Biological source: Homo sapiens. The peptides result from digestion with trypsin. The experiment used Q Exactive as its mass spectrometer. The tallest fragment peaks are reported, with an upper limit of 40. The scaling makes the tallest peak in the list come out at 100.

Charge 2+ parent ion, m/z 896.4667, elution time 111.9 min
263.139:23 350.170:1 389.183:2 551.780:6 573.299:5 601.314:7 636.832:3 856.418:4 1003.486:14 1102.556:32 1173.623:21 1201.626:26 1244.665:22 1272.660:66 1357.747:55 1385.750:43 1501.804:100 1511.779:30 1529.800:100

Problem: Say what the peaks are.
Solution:
263.14 y2 +PF
350.17 y3 +S
573.30 b5
856.42 b8 +PGE
1003.49 b9 +F
1102.56 b10 +V
551.78 b10^2
1201.63 b11 +V
601.31 b11^2
1272.66 b12 +A
636.83 b12^2
1385.75 b13 +I
1529.80 b15 +GS
389.18 y4-H2O
1511.78 b15-H2O
1173.62 a11
1244.67 a12
1357.75 a13
1501.80 a15

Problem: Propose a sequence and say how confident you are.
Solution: SSELRPGEFVVAIGSPF, very strong

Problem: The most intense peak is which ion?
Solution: The identity of the m/z 1529.800 peak is b15: the first 15 residues (SSELRPGEFVVAIGS), charge 1+.